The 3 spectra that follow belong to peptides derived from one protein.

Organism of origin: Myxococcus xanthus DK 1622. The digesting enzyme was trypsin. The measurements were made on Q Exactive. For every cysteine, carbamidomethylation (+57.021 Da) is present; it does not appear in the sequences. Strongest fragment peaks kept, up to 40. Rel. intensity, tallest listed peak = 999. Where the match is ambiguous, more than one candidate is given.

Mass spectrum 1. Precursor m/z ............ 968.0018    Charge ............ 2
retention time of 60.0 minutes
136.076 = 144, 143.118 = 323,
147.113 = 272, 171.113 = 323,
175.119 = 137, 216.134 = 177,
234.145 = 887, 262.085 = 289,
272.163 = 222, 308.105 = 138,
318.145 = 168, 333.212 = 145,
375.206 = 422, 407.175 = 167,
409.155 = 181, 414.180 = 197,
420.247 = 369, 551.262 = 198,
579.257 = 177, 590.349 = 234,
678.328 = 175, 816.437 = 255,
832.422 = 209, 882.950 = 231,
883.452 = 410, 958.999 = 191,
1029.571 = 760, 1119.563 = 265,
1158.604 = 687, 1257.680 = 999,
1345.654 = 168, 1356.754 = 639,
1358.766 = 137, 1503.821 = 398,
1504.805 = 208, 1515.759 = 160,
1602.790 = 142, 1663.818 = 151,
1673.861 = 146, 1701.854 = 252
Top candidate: GITCFVVEGRPEGLSVSK
Certainty: confident, 99%
Assigned peaks:
- 1257.680: y12
- 234.145: y2
- 1029.571: y10
- 1158.604: y11
- 1356.754: y13
- 883.452: y16^2 M+1
- 1503.821: y14
- 420.247: y4
- 143.118: a2
- 171.113: b2
- 262.085: int TC
- 147.113: y1
- 1119.563: b10
- 816.437: y8
- 1701.854: b16
- 590.349: y6
- 882.950: y16^2
- 272.163: b3
- 832.422: y15^2
- 551.262: a5
- 414.180: b4-18
- 958.999: parent-18^2
- 409.155: int TCF
- 216.134: y2-18
- 579.257: b5
- 678.328: b6
- 1345.654: b12
- 407.175: int CFV
- 1515.759: b14
- 1673.861: a16
- 333.212: y3
- 1602.790: b15
- 308.105: int CF

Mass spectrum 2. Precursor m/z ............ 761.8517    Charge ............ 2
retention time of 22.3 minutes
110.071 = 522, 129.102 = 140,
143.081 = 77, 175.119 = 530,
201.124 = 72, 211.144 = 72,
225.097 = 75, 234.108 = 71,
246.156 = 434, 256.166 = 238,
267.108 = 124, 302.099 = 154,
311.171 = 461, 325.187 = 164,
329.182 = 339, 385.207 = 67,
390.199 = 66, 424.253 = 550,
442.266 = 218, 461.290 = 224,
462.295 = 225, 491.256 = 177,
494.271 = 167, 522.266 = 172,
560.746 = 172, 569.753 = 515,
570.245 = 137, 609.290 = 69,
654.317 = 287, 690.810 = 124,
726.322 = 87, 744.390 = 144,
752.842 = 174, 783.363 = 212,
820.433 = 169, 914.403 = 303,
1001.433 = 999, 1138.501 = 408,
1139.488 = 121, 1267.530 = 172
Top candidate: AALEHSMEYSTQR
Certainty: confident, 99%
Assigned peaks:
- 1001.433: y8
- 175.119: y1
- 110.071: imm H
- 569.753: y9^2
- 1138.501: y9
- 914.403: y7
- 654.317: y5
- 256.166: b3
- 783.363: y6
- 491.256: y4
- 752.842: parent-18^2
- 1267.530: y10
- 560.746: y9-18^2
- 522.266: b5
- 494.271: a5
- 690.810: y11^2
- 267.108: int EH
- 726.322: y12^2
- 143.081: b2
- 225.097: int HS
- 609.290: b6
- 385.207: b4

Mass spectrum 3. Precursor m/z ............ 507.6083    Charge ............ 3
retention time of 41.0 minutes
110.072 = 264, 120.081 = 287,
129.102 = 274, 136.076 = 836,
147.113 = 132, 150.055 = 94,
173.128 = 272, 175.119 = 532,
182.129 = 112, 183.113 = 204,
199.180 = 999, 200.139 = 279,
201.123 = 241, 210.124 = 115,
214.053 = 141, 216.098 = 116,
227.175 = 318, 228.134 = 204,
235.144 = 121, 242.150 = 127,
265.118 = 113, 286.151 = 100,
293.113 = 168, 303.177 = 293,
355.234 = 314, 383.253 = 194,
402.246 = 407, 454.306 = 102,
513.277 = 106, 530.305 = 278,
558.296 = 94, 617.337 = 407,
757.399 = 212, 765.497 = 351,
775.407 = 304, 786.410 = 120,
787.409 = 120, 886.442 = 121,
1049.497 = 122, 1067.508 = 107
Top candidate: LIQVYEGTSQVQR
Certainty: confident, 99%
Assigned peaks:
- 199.180: a2
- 136.076: imm Y
- 175.119: y1
- 617.337: y5
- 402.246: y3
- 227.175: b2
- 355.234: b3
- 775.407: y7
- 303.177: y2
- 200.139: int QV-28
- 530.305: y4
- 757.399: y7-18
- 228.134: int QV
- 293.113: int YE
- 242.150: int IQ
- 1049.497: y9-18
- 886.442: y8-18
- 787.409: b7-17 M+1
- 786.410: b7-17
- 216.098: int SQ
- 265.118: int YE-28
- 1067.508: y9
- 513.277: y4-17
- 454.306: b4
- 286.151: y2-17

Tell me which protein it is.
Acyl-CoA dehydrogenase (MXAN_5921, Q1CZW5).

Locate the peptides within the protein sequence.
GITCFVVEGRPEGLSVSK (196-213), AALEHSMEYSTQR (272-284), LIQVYEGTSQVQR (374-386).

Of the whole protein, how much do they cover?
Coverage = 44/395 residues = 11%.